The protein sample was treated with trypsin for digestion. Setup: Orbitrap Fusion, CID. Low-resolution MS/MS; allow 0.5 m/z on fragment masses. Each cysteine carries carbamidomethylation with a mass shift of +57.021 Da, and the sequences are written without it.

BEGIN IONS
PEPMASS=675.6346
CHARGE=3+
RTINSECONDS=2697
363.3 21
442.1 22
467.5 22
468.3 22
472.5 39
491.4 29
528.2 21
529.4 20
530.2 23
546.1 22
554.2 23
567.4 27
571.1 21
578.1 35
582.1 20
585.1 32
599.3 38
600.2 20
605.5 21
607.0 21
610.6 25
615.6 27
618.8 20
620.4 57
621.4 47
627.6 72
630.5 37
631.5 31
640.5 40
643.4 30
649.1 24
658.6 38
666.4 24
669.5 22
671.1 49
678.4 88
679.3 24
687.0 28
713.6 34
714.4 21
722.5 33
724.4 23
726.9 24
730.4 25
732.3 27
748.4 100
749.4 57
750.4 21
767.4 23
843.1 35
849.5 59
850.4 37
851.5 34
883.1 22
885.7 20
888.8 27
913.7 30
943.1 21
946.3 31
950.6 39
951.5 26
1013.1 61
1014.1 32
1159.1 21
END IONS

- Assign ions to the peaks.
  363.3 y3 +STR, 491.4 y4 +Q, 620.4 y5 +E, 748.4 y7 +AG, 849.5 y8 +T, 950.6 y9 +T, 546.1 b5, 730.4 b7 +AL, 946.3 b9 +SE, 528.2 b5-H2O, 630.5 b12-H2O++, 749.4 y7 iso1, 850.4 y8 iso1, 951.5 y9 iso1

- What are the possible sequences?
  EETGEALSEETTAGEQSTR
Confidence: 99%

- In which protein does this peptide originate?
  Guanine nucleotide-binding protein-like 3 (GNL3, Q9BVP2), residues 510 to 528.

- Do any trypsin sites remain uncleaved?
  Missed sites: 0.

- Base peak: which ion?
  mz=748.4; ion=y7; description=the last 7 residues (AGEQSTR), charge 1+

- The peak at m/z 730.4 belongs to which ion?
  Ion: b7. m/z: 730.4. Corresponds to the first 7 residues (EETGEAL), charge 1+.